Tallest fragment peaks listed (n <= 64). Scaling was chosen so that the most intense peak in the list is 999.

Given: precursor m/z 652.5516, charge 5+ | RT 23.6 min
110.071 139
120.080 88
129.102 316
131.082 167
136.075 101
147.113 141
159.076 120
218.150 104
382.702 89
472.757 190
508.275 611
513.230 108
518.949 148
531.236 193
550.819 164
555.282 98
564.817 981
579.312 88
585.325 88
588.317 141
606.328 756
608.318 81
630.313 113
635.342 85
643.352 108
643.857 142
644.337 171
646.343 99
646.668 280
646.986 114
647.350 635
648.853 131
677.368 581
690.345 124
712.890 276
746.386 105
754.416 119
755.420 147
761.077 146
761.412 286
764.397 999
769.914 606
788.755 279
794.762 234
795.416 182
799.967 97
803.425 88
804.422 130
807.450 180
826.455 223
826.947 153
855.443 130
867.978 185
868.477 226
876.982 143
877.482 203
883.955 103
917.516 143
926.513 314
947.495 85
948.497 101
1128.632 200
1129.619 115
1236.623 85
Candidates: {"TREVLAHHAIPAGANLTVKDGETISAGTMVAK": 0.99}
Mods: none | Bond coverage: 16 of 31 | Organism: Akkermansia muciniphila
Fragment matches:
| m/z | ion |
|---|---|
| 110.071 | imm(H) |
| 129.102 | y1-H2O+ |
| 131.082 | int. SA-CO |
| 147.113 | y1+ |
| 159.076 | int. SA |
| 218.150 | y2+ |
| 382.702 | y8++ |
| 472.757 | b8++ |
| 508.275 | b9++ |
| 564.817 | b10++ |
| 588.317 | y6-H2O+ |
| 606.328 | y6+ |
| 677.368 | y7+ |
| 712.890 | b14++ |
| 746.386 | y8-H2O+ |
| 761.077 | b22+++ |
| 761.412 | b22+++ 13C |
| 764.397 | y8+ |
| 769.914 | b15++ |
| 794.762 | b23+++ |
| 795.416 | y16-H2O++ |
| 804.422 | y16++ |
| 807.450 | b7+ |
| 826.455 | b16++ |
| 867.978 | b17-H2O++ |
| 868.477 | b17-H2O++ 13C |
| 876.982 | b17++ |
| 877.482 | y9+ |
| 917.516 | b18-H2O++ |
| 926.513 | b18++ |
| 1128.632 | b10+ |

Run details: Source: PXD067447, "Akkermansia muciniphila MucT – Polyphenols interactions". Origin (species): Akkermansia muciniphila ATCC BAA-835. Sample details: strain: MucT (ATCC BAA-835); material: cells; medium: basal medium; treatment: vehicle control; time: 12 h. Peptides were produced with trypsin as the protease. Fragmentation: HCD; instrument: Orbitrap Exploris 480.